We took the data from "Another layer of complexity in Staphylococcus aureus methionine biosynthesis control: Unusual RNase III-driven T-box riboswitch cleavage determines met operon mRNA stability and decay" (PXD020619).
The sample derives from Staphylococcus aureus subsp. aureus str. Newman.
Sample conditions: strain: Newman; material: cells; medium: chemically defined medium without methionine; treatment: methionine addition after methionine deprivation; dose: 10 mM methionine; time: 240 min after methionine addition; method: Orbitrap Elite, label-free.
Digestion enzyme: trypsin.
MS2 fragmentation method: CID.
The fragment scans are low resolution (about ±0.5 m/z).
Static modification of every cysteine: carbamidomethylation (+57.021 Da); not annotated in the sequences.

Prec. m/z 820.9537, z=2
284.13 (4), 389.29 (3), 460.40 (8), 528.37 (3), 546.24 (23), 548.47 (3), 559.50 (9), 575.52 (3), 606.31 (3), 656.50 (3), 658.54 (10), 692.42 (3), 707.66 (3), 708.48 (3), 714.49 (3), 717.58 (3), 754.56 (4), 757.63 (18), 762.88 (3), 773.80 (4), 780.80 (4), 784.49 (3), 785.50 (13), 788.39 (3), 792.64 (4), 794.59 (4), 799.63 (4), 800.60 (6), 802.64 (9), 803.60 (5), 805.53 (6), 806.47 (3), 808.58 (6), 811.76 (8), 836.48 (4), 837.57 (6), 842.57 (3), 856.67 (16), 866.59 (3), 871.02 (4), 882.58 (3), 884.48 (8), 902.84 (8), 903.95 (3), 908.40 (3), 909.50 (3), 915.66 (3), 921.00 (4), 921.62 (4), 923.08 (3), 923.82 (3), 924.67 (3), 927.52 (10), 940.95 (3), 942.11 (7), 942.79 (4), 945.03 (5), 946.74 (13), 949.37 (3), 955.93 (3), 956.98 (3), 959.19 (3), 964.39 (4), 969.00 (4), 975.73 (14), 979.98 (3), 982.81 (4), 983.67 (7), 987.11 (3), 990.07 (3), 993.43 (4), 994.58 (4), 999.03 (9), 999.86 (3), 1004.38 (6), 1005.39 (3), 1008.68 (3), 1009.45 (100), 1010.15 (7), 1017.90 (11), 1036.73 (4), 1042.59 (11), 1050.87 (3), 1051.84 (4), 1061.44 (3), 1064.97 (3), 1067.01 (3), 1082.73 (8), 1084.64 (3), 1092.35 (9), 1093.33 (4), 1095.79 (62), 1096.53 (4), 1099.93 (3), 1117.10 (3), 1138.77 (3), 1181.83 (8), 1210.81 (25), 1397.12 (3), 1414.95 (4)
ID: (+26)-EAGFDPAAVVVVATIR
Estimated probability: 0.90
Error: -0.3 ppm
Intensity explained: 35%
Backbone bonds with an ion: 10 of 15
Protein's organism: Staphylococcus aureus
Fragment annotation:
  389.29 y3
  460.40 y4
  528.37 b5-18
  546.24 b5
  559.50 y5
  658.54 y6
  714.49 b7
  757.63 y7
  785.50 b8
  856.67 y8
  866.59 b9-18
  884.48 b9
  927.52 y9
  983.67 b10
  1082.73 b11
  1095.79 y11
  1181.83 b12
  1210.81 y12
  1414.95 y14